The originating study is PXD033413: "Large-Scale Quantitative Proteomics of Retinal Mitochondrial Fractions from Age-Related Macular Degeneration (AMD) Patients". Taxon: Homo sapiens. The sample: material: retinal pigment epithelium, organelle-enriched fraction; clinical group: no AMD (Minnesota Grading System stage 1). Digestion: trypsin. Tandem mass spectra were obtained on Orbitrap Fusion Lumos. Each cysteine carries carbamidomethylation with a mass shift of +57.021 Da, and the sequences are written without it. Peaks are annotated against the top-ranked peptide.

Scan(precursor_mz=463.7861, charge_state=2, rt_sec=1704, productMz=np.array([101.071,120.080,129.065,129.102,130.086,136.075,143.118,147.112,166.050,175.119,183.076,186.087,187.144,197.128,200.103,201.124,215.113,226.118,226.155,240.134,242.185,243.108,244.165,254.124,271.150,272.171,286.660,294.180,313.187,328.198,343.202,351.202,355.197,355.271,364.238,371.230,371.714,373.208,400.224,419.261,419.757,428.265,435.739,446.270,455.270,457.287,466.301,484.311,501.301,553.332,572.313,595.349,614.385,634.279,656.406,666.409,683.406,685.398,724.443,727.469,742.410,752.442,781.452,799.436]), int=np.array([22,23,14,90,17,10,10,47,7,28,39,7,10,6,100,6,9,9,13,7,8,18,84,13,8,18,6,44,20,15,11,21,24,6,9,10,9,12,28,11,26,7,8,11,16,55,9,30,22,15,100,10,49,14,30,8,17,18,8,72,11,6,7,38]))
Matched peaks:
| m/z | ion |
|---|---|
| 129.102 | y1-H2O+ |
| 130.086 | y1-NH3+ |
| 147.112 | y1+ |
| 226.155 | b4-H2O++ |
| 242.185 | b2+ |
| 244.165 | y2+ |
| 286.660 | y5++ |
| 343.202 | y6++ |
| 355.271 | b3+ |
| 455.270 | p-NH3++ |
| 572.313 | y5+ |
| 683.406 | b6+ |
| 685.398 | y6+ |
| 781.452 | y7-NH3+ |
Interpretation: KILNVDPK
Assignment confidence: 0.75
Precursor neutral mass: 925.558 Da